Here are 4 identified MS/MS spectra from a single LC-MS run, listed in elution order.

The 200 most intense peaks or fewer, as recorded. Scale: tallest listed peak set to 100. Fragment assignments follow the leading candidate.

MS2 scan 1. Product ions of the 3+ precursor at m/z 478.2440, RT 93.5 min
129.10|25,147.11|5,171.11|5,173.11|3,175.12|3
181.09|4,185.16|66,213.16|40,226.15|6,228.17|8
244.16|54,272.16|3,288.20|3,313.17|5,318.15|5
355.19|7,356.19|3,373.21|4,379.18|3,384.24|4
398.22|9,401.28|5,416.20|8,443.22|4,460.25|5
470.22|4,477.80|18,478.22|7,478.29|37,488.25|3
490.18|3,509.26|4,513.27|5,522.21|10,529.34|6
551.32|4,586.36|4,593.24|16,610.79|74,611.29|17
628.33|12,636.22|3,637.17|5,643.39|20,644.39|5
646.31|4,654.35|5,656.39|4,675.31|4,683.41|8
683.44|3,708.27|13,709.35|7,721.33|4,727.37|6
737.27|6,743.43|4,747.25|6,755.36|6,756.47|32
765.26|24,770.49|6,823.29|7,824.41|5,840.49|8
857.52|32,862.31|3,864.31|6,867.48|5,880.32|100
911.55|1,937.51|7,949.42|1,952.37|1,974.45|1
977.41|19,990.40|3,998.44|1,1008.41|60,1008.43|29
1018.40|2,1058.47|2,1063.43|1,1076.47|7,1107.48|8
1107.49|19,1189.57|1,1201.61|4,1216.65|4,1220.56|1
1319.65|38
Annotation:
y8: 880.32
y11 2+: 610.79
a2: 185.16
y9: 1008.41
y2: 244.16
b2: 213.16
y12: 1319.65
y1-H2O: 129.10
y11 2+ M+1: 611.29
y5: 593.24
y6: 708.27
y4: 522.21
y10: 1107.48
b8: 840.49
y7: 823.29
y2-H2O: 226.15
y1: 147.11
y3: 373.21
y8-H2O: 862.31
y3-NH3: 356.19
y9-H2O: 990.40
b11: 1189.57
y11: 1220.56
Interpretation: IVLVKGDDAC[+45.9877]EPK
Certainty: fairly high
Also possible: none close

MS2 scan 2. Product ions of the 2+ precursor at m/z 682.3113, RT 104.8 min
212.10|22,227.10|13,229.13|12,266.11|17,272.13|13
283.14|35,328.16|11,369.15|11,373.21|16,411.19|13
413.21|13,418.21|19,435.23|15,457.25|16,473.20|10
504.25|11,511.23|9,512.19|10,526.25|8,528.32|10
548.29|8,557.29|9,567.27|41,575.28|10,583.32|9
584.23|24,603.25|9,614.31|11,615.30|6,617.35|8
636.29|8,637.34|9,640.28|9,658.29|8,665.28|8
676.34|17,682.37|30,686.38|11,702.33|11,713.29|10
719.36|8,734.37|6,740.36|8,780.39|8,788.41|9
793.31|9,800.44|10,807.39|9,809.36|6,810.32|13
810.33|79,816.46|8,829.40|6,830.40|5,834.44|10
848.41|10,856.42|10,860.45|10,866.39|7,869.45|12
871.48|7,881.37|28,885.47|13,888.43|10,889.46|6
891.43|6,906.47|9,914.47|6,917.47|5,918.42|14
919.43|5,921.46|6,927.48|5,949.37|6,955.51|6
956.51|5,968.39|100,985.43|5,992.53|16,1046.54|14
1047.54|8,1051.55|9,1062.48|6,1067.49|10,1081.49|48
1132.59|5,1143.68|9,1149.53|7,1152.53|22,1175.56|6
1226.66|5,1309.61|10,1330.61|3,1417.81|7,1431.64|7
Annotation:
y8: 968.39
y6: 810.33
y9: 1081.49
b3: 283.14
y7: 881.37
y4: 584.23
y10: 1152.53
y3-NH3: 418.21
b3-NH3: 266.11
y3: 435.23
y6-NH3: 793.31
b8: 780.39
Interpretation: NPALSAPEC[+45.9877]PYR
Certainty: fairly high
Also possible: none close

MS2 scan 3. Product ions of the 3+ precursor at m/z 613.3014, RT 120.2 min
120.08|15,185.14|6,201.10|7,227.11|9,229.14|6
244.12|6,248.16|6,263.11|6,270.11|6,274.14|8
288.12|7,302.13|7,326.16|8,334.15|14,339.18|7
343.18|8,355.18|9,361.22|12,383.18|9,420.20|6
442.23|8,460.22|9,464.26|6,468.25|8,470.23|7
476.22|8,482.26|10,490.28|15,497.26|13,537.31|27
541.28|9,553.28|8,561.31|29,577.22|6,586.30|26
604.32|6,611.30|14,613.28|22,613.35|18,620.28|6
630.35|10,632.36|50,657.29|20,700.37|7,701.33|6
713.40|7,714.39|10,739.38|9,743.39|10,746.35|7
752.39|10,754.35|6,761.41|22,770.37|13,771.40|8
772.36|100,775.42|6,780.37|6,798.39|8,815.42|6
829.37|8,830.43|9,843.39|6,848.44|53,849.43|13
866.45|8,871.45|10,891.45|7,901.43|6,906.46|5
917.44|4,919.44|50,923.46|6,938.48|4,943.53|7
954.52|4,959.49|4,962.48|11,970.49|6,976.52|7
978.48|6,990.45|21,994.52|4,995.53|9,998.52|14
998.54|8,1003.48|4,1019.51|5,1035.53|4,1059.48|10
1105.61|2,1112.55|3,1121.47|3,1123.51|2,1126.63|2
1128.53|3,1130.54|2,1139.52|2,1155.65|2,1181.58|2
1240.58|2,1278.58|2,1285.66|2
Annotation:
b7: 772.36
y8: 848.44
b8: 919.44
y6: 632.36
y5: 561.31
b5: 586.30
y7: 761.41
b9: 990.45
imm F: 120.08
y4: 490.28
a9: 962.48
y7-H2O: 743.39
b10-H2O: 1059.48
y8-H2O: 830.43
b8 2+: 460.22
ASE internal: 288.12
y2: 248.16
b8-H2O: 901.43
b7-H2O: 754.35
y11: 1181.58
Interpretation: SRVQDADFASEAAELTK
Certainty: high
Also possible: none close
Modified residues: none; Theoretical neutral mass: 1836.8854 Da; Explained intensity: 43%

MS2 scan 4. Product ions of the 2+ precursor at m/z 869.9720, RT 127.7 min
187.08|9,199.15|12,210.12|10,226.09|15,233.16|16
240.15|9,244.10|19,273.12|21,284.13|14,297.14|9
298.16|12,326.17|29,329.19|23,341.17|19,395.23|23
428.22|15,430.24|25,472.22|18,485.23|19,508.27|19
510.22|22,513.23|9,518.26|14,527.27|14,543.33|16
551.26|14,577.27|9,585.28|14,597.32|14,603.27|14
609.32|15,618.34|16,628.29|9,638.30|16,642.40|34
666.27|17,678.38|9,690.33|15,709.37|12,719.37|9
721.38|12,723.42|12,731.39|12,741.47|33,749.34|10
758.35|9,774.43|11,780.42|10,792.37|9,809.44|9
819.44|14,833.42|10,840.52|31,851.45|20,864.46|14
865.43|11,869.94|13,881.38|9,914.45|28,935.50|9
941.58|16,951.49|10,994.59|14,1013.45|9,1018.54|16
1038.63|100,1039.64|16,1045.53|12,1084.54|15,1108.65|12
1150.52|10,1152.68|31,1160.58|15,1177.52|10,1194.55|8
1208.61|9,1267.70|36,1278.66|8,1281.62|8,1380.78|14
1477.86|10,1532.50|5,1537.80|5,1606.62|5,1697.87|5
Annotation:
y10: 1038.63
y12: 1267.70
y6: 642.40
y7: 741.47
y11: 1152.68
y8: 840.52
PLD internal: 326.17
y4: 430.24
y5: 543.33
y9: 941.58
y13: 1380.78
y15-NH3 2+: 774.43
y14: 1477.86
b9-H2O: 881.38
Interpretation: SSSPLDNPTVVVLTPGR
Certainty: high
Also possible: none close
Modified residues: none; Theoretical neutral mass: 1737.9261 Da; Explained intensity: 30%

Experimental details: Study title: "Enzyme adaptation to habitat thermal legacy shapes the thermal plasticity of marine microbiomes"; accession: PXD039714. Sample conditions: organism: marine sediment microbial community; material: marine sediment proteome. The proteins were cleaved with trypsin. MS instrument: TripleTOF 5600.